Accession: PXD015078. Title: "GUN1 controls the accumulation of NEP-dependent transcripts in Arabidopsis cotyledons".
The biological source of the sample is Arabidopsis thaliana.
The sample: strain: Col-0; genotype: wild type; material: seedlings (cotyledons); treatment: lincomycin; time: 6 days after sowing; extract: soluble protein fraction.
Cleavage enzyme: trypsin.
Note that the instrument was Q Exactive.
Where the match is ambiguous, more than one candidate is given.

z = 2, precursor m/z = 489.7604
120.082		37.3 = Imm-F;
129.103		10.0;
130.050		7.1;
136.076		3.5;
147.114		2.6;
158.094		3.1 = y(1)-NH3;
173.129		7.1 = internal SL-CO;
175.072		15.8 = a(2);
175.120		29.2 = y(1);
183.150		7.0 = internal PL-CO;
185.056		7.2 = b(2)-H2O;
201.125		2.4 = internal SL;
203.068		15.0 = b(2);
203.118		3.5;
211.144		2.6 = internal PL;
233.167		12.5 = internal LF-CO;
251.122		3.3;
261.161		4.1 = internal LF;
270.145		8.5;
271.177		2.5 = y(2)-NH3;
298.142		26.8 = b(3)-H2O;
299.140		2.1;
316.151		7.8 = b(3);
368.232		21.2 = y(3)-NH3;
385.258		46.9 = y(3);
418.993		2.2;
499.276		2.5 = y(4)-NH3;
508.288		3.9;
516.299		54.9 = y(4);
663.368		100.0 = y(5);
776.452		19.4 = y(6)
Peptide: DSLFMPLR [0.99]
Chemical formula: C44H71N11O12S; Calculated monoisotopic mass: 977.5004 Da; Mass error: +5.9 ppm; Explained intensity: 90%; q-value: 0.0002; Observed mass: 977.506 Da; Stretches of unproven order: D1-S2, P6-L7